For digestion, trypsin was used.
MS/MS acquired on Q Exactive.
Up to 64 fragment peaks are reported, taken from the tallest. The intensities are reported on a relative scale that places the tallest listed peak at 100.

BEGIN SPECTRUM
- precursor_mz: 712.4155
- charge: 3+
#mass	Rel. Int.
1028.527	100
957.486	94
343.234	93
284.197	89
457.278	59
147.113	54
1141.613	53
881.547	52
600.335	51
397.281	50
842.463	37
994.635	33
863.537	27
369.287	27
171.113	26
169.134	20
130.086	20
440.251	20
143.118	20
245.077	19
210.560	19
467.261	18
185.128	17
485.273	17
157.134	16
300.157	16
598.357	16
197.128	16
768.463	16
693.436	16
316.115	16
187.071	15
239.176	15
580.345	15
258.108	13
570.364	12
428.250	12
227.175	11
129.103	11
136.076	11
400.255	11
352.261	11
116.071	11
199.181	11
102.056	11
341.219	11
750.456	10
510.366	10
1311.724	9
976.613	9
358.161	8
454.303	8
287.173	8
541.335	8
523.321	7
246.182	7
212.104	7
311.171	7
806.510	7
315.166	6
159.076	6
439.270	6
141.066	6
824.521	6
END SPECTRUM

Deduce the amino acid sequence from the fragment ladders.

Precursor record: m/z 712.4155 | charge 3+ | neutral mass 2134.225 Da.

The y-ion series, read from the C-terminus, with a start of 19.018 (water plus a proton):
y1 147.113: +128.095 = K
y2 246.182: +99.069 = V
y3 343.234: +97.052 = P
y4 457.278: +114.044 = N
y5 600.335: +143.057 = E(+14.02)
y7 842.463: +242.128 = a gap that may be E + L/I, or K + N (this step gives no order)
y8 957.486: +115.023 = D
y9 1028.527: +71.041 = A
y10 1141.613: +113.086 = L/I
y12 1311.724: +170.111 = a gap that may be A + V, or G + L/I (this step gives no order)
Delta mass, final y ion to intact peptide (MH+): 823.51 = a gap of unknown composition

b series, read from the N-terminus, starting from a proton (1.007):
b2 171.113: +170.106 = a gap that may be A + V, or G + L/I (this step gives no order)
b3 284.197: +113.084 = L/I
b4 397.281: +113.084 = L/I
b5 510.366: +113.085 = L/I
b 824.521: +314.155 = a gap that may be K + W, or Q + W (this step gives no order)
b 881.547: +57.026 = G
b 994.635: +113.088 = L/I

These singly charged ions give only part of the sequence: <gap 170.106>LLL<gap 314.155>GLLAD<gap 242.128>E(+14.02)NPVK. L is written for L/I.

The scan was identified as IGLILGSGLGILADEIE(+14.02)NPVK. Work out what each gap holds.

IG weighs 170.106, for the gap of 170.106.
GSGL weighs 314.159, for the gap of 314.155.
EI weighs 242.127, for the gap of 242.128.
Total: 2134.225 Da calculated, 2134.225 Da from the precursor.

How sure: 90%
Matched peaks: 102.056: E immonium, 129.103: y1-H2O, 130.086: y1-NH3, 143.118: a2, 147.113: y1, 157.134: int LA-CO, 159.076: int AD-CO, 169.134: int PV-CO, 171.113: b2, 185.128: int LA, 187.071: int AD, 197.128: int PV, 199.181: int LI-CO, 212.104: int NP, 227.175: int LI, 245.077: int DE, 246.182: y2, 258.108: int E(+14.02)N, 284.197: b3, 300.157: int LAD, 311.171: int NPV, 315.166: int LGSG, 316.115: int ADE, 341.219: int GLGI, 343.234: y3, 358.161: int DEI, 369.287: a4, 397.281: b4, 439.270: y4-H2O, 440.251: y4-NH3, 457.278: y4, 510.366: b5, 600.335: y5, 693.436: b8-H2O, 806.510: b9-H2O, 824.521: b9, 842.463: y7, 863.537: b10-H2O, 881.547: b10, 957.486: y8, 976.613: b11-H2O, 994.635: b11, 1028.527: y9, 1141.613: y10, 1311.724: y12